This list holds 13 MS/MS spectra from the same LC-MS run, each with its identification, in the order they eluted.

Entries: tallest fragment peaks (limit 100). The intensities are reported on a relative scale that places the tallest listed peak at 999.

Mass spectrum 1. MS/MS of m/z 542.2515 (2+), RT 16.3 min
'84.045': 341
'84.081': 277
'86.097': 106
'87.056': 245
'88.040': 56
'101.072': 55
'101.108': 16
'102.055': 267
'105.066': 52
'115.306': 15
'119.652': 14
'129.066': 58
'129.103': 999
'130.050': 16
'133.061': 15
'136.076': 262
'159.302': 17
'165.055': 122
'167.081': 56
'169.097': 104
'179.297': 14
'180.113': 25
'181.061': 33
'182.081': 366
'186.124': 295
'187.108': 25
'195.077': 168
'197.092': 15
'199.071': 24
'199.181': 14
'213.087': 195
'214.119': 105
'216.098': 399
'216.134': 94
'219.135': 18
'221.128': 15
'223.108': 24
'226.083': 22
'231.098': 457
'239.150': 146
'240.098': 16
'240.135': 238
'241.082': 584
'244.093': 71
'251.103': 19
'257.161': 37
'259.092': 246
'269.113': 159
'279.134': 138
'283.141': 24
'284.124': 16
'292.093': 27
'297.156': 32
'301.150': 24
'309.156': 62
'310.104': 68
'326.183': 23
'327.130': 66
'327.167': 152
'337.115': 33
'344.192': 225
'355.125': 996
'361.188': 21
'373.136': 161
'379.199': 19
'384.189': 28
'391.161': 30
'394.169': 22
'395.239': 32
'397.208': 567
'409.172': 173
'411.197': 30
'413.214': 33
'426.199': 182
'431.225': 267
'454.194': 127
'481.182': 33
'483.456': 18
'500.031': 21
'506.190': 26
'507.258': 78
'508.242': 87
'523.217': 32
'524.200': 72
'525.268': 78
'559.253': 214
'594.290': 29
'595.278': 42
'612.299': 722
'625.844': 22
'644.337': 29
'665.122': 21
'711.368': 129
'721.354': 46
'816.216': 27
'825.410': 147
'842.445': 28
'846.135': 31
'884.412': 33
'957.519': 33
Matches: {"EENVSQKSY": 0.99}
Molecular formula: C45H70N12O19
Error: +0.4 ppm
Organism: Homo sapiens
Labelled peaks: Imm-E-H2O (84.045) | Imm-K-NH3 (84.081) | Imm-N (87.056) | Imm-Q (101.072) | Imm-K (101.108) | a1 (102.055) | Imm-Y (136.076) | int. VS-H2O (169.097) | y1 (182.081) | int. NV-CO (186.124) | int. VS (187.108) | int. NV (214.119) | int. SQ (216.098) | int. KS (216.134) | int. EN-H2O (226.083) | a2 (231.098) | b2-H2O (241.082) | int. EN (244.093) | y2-H2O (251.103) | int. QK (257.161) | b2 (259.092) | y2 (269.113) | int. NVS-H2O (283.141) | int. NVS (301.150) | int. SQK-H2O (326.183) | int. SQK (344.192) | b3-H2O (355.125) | b3 (373.136) | y3-H2O (379.199) | y3 (397.208) | int. SQKS (431.225) | b4-H2O (454.194) | y4-H2O (507.258) | y4-NH3 (508.242) | y4 (525.268) | y5-H2O (594.290) | y5-NH3 (595.278) | y5 (612.299) | y6 (711.368) | y7 (825.410) | b8-H2O (884.412)

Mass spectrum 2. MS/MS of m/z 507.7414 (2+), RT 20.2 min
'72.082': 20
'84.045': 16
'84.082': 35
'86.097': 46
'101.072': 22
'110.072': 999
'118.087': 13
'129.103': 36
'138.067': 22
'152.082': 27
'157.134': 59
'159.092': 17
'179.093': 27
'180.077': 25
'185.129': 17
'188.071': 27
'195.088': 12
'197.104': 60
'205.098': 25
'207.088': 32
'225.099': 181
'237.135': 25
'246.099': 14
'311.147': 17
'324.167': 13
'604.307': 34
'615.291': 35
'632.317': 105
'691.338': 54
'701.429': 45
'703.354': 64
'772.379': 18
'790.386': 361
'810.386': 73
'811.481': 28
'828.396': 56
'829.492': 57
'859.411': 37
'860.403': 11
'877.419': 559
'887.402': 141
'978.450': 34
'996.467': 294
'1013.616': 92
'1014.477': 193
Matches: {"HSSAPRSSW": 0.99}
Molecular formula: C43H63N15O14
Error: +0.3 ppm
Organism: Homo sapiens
Labelled peaks: Imm-H (110.072) | Imm-W (159.092) | a2 (197.104) | y1 (205.098) | b2-H2O (207.088) | b2 (225.099) | y5-NH3 (615.291) | y5 (632.317) | y6 (703.354) | y7-H2O (772.379) | y7 (790.386) | b8 (810.386) | y8-H2O (859.411) | y8 (877.419) | precursor (1014.477)

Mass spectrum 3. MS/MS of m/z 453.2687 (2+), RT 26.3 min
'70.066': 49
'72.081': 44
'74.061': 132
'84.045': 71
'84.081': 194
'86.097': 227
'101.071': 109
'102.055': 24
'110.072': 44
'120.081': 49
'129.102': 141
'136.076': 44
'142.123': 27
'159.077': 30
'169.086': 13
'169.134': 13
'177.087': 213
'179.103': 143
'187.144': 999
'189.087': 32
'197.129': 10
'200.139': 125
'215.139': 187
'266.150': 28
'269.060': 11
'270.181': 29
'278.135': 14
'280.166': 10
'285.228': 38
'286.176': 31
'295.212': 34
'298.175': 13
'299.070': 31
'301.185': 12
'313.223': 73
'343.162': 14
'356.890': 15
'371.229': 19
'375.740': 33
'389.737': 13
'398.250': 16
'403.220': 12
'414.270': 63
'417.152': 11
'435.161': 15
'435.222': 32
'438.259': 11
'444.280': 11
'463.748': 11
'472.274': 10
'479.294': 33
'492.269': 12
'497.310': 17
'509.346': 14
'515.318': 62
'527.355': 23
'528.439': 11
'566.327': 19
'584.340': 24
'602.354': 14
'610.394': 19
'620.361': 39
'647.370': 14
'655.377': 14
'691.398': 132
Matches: {"TLAKITTSA": 0.99}
Molecular formula: C39H72N10O14
Error: -0.1 ppm
Organism: Homo sapiens
Labelled peaks: a1 (74.061) | Imm-K-NH3 (84.081) | Imm-L/I (86.097) | y2-H2O (159.077) | y2 (177.087) | a2 (187.144) | int. TS (189.087) | b2-H2O (197.129) | int. AK (200.139) | b2 (215.139) | y3 (278.135) | b3 (286.176) | int. LAK (313.223) | int. ITTS (403.220) | b4 (414.270) | int. KITT (444.280) | y5 (492.269) | b5-H2O (509.346) | b5 (527.355) | y6-H2O (602.354) | b6-H2O (610.394) | y6 (620.361) | y7 (691.398)

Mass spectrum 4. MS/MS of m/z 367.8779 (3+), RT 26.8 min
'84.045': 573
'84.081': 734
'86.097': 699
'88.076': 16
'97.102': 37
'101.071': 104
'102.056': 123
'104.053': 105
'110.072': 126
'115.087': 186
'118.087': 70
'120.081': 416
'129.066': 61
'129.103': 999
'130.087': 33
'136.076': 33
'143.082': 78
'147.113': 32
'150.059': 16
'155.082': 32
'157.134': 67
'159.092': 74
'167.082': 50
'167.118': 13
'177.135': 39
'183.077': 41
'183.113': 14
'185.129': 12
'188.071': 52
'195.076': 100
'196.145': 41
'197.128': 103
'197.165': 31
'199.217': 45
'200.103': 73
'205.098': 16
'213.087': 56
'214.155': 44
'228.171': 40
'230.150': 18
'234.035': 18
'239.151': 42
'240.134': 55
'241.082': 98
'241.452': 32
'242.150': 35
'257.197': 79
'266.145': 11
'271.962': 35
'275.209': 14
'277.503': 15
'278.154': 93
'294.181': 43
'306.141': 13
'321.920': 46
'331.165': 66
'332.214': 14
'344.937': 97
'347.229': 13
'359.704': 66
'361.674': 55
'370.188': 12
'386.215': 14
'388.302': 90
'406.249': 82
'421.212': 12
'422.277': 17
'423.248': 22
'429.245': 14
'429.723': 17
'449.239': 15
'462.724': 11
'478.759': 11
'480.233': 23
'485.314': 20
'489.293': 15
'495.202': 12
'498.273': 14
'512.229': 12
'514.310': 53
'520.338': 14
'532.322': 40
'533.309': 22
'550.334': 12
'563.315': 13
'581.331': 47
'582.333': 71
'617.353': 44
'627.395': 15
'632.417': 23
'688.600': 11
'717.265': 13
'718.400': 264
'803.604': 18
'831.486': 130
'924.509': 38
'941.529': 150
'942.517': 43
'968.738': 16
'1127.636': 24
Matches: {"AAQITQRKW": 0.99}
Molecular formula: C49H80N16O13
Error: +2.5 ppm
Organism: Homo sapiens
Labelled peaks: Imm-Q-NH3 (84.045) | Imm-K-NH3 (84.081) | Imm-L/I (86.097) | Imm-Q (101.071) | a2 (115.087) | b2 (143.082) | Imm-W (159.092) | y1 (205.098) | y5++ (359.704) | int. TQR (386.215) | y3 (489.293) | int. TQRK (514.310) | y4 (617.353) | y5 (718.400) | y6 (831.486) | y7-H2O (941.529) | y7-NH3 (942.517)

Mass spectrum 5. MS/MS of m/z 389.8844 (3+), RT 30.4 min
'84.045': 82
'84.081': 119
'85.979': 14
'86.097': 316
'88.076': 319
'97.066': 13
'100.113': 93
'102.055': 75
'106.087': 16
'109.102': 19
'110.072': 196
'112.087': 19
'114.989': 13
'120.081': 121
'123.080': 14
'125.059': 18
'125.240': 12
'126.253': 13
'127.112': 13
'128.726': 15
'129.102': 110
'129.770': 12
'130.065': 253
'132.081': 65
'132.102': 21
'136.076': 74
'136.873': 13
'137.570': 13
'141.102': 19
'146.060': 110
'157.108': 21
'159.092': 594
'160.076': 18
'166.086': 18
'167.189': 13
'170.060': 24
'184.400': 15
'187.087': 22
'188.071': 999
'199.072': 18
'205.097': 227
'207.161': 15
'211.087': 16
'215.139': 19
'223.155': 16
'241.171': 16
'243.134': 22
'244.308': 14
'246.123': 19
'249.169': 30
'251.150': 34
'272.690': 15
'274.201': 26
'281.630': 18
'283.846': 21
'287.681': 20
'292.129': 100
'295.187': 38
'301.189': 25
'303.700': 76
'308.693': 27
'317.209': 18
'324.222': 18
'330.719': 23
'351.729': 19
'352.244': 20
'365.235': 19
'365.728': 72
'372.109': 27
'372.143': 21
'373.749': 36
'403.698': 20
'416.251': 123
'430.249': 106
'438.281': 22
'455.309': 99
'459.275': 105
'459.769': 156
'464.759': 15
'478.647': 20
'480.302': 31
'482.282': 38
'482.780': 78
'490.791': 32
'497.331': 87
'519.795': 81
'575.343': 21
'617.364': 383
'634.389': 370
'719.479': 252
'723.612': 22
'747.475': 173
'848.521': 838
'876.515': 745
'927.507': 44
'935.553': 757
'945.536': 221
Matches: {"RALRHLESW": 0.99}
Molecular formula: C52H82N18O13
Error: +0.4 ppm
Organism: Homo sapiens
Labelled peaks: Imm-E-H2O (84.045) | Imm-L/I (86.097) | Imm-E (102.055) | Imm-H (110.072) | Imm-R-NH3 (112.087) | Imm-W (159.092) | y1-H2O (187.087) | y1 (205.097) | b4++ (249.169) | y2 (292.129) | b5-H2O++ (308.693) | b6-H2O++ (365.235) | b6-NH3++ (365.728) | b7-NH3++ (430.249) | b4-NH3 (480.302) | b8++ (482.282) | b4 (497.331) | b5-NH3 (617.364) | b5 (634.389) | a6 (719.479) | b6 (747.475) | a7 (848.521) | b7 (876.515) | b8-H2O (945.536)

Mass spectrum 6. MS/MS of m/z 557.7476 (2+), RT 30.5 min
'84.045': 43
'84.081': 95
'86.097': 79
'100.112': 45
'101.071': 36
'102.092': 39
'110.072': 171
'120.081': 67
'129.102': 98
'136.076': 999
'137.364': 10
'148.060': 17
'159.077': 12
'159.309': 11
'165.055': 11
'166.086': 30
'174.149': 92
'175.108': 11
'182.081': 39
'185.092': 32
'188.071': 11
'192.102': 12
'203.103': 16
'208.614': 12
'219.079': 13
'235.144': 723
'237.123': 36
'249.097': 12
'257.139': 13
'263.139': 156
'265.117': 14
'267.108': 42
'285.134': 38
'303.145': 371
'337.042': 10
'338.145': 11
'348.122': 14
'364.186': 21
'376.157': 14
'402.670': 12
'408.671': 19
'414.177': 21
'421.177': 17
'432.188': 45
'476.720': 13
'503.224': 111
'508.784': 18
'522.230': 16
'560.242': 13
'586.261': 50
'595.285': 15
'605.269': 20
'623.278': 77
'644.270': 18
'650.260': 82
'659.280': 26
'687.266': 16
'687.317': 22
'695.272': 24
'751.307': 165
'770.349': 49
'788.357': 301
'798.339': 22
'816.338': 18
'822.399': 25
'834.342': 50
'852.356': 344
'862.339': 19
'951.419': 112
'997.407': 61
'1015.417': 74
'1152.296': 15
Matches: {"VYTTM[Oxidation]AEHF": 0.99}
Molecular formula: C50H71N11O16S
Error: +0.5 ppm
Organism: Homo sapiens
Labelled peaks: Imm-E-H2O (84.045) | Imm-H (110.072) | Imm-F (120.081) | Imm-Y (136.076) | y1 (166.086) | int. TT-CO (175.108) | int. TT-H2O (185.092) | int. TT (203.103) | int. M[Oxidation]A (219.079) | a2 (235.144) | int. YT-CO (237.123) | int. EH-H2O (249.097) | b2 (263.139) | int. YT (265.117) | int. EH (267.108) | y2-H2O (285.134) | y2 (303.145) | int. AEH (338.145) | int. M[Oxidation]AE (348.122) | b3 (364.186) | y6++ (376.157) | y3-H2O (414.177) | int. TTM[Oxidation]A (421.177) | y3 (432.188) | y4 (503.224) | y5-CH4SO (586.261) | y5 (650.260) | y6 (751.307) | y7-CH4SO (788.357) | y7-H2O (834.342) | y7 (852.356) | y8-CH4SO (951.419) | y8-H2O (997.407) | y8 (1015.417)

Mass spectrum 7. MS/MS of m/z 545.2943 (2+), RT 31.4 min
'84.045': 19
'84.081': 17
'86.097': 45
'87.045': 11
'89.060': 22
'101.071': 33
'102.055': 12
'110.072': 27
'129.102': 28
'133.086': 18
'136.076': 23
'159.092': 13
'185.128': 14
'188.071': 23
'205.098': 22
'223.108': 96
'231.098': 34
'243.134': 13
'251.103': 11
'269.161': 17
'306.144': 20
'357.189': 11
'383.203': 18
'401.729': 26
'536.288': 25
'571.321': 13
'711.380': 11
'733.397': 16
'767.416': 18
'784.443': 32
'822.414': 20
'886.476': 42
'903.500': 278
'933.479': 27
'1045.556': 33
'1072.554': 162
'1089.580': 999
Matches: {"RAETLGRTW": 0.90}
Molecular formula: C47H76N16O14
Error: +1.2 ppm
Organism: Homo sapiens
Labelled peaks: Imm-E-H2O (84.045) | Imm-L/I (86.097) | Imm-E (102.055) | Imm-W (159.092) | y1 (205.098) | y2 (306.144) | b3 (357.189) | precursor-H2O++ (536.288) | b5 (571.321) | y6 (733.397) | b7-NH3 (767.416) | b7 (784.443) | y8 (933.479) | precursor (1089.580)

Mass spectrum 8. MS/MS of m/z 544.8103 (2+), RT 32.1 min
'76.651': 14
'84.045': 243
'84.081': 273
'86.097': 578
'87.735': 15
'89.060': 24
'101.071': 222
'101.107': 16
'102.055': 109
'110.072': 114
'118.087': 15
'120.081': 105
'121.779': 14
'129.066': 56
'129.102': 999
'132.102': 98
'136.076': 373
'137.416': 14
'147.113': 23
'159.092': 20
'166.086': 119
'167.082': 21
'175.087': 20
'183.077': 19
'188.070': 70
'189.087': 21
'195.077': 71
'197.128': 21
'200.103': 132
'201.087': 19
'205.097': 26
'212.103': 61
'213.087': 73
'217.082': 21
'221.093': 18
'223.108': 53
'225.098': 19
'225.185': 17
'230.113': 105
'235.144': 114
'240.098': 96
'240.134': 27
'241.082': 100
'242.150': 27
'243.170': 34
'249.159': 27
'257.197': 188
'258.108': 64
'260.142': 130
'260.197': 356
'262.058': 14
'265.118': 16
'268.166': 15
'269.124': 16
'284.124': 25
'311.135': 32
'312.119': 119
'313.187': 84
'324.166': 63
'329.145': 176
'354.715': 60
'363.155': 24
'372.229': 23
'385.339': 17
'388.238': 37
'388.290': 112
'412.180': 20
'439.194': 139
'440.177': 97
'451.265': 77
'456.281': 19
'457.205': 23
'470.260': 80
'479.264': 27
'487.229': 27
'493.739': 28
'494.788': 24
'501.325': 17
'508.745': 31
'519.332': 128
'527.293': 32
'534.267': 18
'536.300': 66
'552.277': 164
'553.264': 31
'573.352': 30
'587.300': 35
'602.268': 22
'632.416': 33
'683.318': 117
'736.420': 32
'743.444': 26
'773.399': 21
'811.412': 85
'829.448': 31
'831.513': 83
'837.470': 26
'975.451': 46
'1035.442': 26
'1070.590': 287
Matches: {"QEAQIMKKL": 0.99}
Molecular formula: C47H85N13O14S
Error: +0.1 ppm
Organism: Homo sapiens
Labelled peaks: Imm-E-H2O (84.045) | Imm-K-NH3 (84.081) | Imm-L/I (86.097) | a1 (101.071) | Imm-K (101.107) | Imm-E (102.055) | y1 (132.102) | a2 (230.113) | b2-H2O (240.098) | b2-NH3 (241.082) | y2-NH3 (243.170) | b2 (258.108) | y2 (260.197) | b3-H2O (311.135) | b3-NH3 (312.119) | int. AQI (313.187) | b3 (329.145) | y6-NH3++ (372.229) | int. MKK (388.238) | y3 (388.290) | b4-H2O (439.194) | b4-NH3 (440.177) | b4 (457.205) | b8-H2O++ (470.260) | b8++ (479.264) | y4-H2O (501.325) | y4 (519.332) | precursor-NH3++ (536.300) | b5-H2O (552.277) | b5-NH3 (553.264) | y5 (632.416) | b6-H2O (683.318) | y6-NH3 (743.444) | b7-H2O (811.412) | y7 (831.513)

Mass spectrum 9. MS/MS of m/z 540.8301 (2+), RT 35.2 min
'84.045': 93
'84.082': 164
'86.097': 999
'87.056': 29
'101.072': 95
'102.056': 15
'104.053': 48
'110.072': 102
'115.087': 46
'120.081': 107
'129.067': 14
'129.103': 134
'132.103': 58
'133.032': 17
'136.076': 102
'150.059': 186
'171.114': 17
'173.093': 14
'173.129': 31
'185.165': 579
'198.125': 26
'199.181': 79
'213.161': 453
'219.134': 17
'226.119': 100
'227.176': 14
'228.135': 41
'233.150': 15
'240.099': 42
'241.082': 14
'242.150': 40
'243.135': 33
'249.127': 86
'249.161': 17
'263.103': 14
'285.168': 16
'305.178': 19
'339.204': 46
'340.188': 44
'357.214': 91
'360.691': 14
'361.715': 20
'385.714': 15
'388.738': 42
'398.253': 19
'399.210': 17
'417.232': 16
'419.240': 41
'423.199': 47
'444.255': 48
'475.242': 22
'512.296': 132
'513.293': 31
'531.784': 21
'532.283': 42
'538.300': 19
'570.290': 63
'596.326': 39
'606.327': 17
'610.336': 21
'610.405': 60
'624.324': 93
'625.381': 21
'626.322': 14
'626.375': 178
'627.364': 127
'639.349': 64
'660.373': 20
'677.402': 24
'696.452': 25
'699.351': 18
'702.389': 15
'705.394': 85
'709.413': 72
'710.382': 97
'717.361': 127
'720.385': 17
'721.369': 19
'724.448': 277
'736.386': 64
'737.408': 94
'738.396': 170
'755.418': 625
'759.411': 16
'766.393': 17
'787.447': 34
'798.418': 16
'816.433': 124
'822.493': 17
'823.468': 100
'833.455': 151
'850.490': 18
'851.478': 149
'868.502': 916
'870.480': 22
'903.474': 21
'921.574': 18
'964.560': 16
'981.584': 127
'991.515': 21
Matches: {"VLIQRNPQL": 0.99}
Molecular formula: C48H85N15O13
Error: +0.5 ppm
Organism: Homo sapiens
Labelled peaks: Imm-Q-NH3 (84.045) | Imm-L/I (86.097) | Imm-N (87.056) | Imm-Q (101.072) | y1 (132.103) | a2 (185.165) | int. PQ-CO (198.125) | int. LI-CO (199.181) | b2 (213.161) | int. PQ (226.119) | int. LI (227.176) | y2-H2O (242.150) | y2-NH3 (243.135) | int. QR (285.168) | y3-H2O (339.204) | y3-NH3 (340.188) | y3 (357.214) | int. IQR (398.253) | int. QRN (399.210) | int. IQRN (512.296) | y5-NH3 (610.336) | b5 (610.405) | y5 (627.364) | a6 (696.452) | b6 (724.448) | y6-NH3 (738.396) | y6 (755.418) | y7-NH3 (851.478) | y7 (868.502) | y8-NH3 (964.560) | y8 (981.584)

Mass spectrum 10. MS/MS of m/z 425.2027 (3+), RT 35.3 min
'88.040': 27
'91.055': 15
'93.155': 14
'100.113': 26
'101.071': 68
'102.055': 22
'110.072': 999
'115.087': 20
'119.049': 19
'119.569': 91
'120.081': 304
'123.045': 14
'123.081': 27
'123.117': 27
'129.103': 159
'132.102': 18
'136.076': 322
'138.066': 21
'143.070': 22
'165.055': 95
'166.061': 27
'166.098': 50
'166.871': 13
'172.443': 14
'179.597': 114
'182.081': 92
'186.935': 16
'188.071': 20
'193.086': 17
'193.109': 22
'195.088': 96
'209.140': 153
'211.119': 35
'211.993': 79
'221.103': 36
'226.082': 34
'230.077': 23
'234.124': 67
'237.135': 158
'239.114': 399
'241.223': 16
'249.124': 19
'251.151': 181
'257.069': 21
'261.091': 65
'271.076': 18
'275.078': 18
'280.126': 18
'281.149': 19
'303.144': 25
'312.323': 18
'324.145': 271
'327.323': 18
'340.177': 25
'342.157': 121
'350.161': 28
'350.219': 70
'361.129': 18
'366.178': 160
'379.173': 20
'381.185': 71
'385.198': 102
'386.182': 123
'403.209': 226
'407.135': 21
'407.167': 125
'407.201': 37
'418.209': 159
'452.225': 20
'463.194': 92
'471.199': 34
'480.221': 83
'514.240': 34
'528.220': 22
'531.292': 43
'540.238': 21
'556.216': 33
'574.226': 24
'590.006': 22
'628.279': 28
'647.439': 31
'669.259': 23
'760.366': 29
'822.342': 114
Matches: {"HTFQNDIHVY": 0.99}
Molecular formula: C58H80N16O17
Error: -1.9 ppm
Organism: Homo sapiens
Labelled peaks: Imm-D (88.040) | Imm-Q (101.071) | Imm-H (110.072) | Imm-F (120.081) | Imm-Y (136.076) | y1 (182.081) | int. HV-CO (209.140) | a2 (211.119) | b2-H2O (221.103) | int. ND (230.077) | int. HV (237.135) | b2 (239.114) | int. TF (249.124) | int. IH (251.151) | y2 (281.149) | int. IHV (350.219) | int. DIH (366.178) | b3 (386.182) | y3 (418.209) | int. NDIH (480.221) | b4 (514.240) | y4 (531.292) | b5 (628.279) | y6 (760.366)

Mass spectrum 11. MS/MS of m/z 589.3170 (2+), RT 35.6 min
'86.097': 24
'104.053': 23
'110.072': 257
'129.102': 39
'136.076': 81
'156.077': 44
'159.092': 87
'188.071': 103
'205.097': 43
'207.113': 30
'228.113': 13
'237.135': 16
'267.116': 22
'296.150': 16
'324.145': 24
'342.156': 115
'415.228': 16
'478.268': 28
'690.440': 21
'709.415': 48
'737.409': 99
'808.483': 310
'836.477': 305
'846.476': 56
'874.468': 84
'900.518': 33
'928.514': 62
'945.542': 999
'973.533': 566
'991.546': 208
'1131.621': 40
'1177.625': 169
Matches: {"YAKRAFVHW": 0.90}
Molecular formula: C58H80N16O11
Error: +0.2 ppm
Labelled peaks: Imm-H (110.072) | Imm-Y (136.076) | Imm-W (159.092) | y1 (205.097) | a2 (207.113) | int. VH (237.135) | y2-H2O (324.145) | y2 (342.156) | b8-H2O++ (478.268) | a6 (709.415) | b6 (737.409) | a7 (808.483) | b7 (836.477) | a8 (945.542) | b8 (973.533) | precursor (1177.625)

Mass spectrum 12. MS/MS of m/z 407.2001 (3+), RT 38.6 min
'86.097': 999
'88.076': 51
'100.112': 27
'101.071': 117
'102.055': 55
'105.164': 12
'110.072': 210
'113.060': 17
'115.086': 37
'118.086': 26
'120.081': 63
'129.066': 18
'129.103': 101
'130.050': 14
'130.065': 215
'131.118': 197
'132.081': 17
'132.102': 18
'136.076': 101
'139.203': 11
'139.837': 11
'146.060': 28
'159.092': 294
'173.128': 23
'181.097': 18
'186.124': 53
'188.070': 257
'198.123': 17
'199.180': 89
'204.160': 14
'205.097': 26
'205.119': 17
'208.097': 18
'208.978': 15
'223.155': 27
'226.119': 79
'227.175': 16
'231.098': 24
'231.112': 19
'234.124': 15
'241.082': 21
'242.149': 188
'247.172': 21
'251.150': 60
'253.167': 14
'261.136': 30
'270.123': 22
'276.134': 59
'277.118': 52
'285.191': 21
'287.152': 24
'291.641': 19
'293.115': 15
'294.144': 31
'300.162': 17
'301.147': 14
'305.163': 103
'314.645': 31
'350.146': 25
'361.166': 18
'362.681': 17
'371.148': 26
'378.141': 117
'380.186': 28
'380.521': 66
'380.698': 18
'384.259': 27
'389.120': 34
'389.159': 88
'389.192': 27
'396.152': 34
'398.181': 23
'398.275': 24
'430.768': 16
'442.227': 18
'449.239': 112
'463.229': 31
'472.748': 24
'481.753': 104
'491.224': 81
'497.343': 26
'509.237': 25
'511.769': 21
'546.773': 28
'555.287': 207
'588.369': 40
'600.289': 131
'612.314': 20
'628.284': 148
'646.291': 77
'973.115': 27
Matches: {"EEHIHIQQW": 0.99}
Molecular formula: C55H78N16O16
Error: +0.2 ppm
Organism: Homo sapiens
Labelled peaks: Imm-L/I (86.097) | Imm-Q (101.071) | a1 (102.055) | Imm-H (110.072) | Imm-W (159.092) | y1 (205.097) | a2 (231.098) | b2-H2O (241.082) | b5-H2O++ (314.645) | b3-H2O (378.141) | b6++ (380.186) | b3 (396.152) | y7-NH3++ (472.748) | b4-H2O (491.224) | b4 (509.237) | b5-H2O (628.284) | b5 (646.291)

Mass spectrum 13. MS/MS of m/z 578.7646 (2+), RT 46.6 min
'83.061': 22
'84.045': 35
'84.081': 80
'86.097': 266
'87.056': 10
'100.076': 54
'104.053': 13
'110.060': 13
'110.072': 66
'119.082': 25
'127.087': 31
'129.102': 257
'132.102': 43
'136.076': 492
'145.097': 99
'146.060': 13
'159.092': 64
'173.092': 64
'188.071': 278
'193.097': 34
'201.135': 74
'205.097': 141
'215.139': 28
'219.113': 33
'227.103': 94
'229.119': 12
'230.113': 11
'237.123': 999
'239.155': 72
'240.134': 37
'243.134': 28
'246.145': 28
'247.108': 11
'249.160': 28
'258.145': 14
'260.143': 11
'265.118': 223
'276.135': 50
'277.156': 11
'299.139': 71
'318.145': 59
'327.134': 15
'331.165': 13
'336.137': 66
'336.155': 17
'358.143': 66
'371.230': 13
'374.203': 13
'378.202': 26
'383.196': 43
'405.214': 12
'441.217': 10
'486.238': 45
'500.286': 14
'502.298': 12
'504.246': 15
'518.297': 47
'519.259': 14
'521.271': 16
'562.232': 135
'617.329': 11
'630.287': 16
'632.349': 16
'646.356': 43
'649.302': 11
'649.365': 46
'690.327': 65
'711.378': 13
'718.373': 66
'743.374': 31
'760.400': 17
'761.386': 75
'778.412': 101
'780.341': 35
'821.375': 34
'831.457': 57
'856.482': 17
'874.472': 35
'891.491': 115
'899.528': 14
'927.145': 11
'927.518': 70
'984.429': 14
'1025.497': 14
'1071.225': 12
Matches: {"ATYMKPEMW": 0.99}
Molecular formula: C53H77N11O14S2
Error: +4.6 ppm
Labelled peaks: Imm-E-H2O (84.045) | Imm-K-NH3 (84.081) | Imm-M (104.053) | Imm-Y (136.076) | a2 (145.097) | Imm-W (159.092) | b2 (173.092) | y1 (205.097) | b3-H2O (318.145) | y2 (336.137) | b3 (336.155) | int. PEM (358.143) | int. MKPE (486.238) | y4 (562.232) | y5 (690.327) | y7 (984.429)
Probably co-isolated: TYLEKFQNL (2+, m/z 578.31): y1 (132.102) | y2 (246.145) | b2 (265.118) | y3 (374.203) | b3 (378.202) | y4 (521.271) | y5 (649.365) | y6 (778.412) | y7 (891.491)

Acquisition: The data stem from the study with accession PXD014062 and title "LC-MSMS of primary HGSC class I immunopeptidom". The specimen is from Homo sapiens. The experiment did not involve protease digestion of the sample. Spectra were acquired on Q Exactive HF.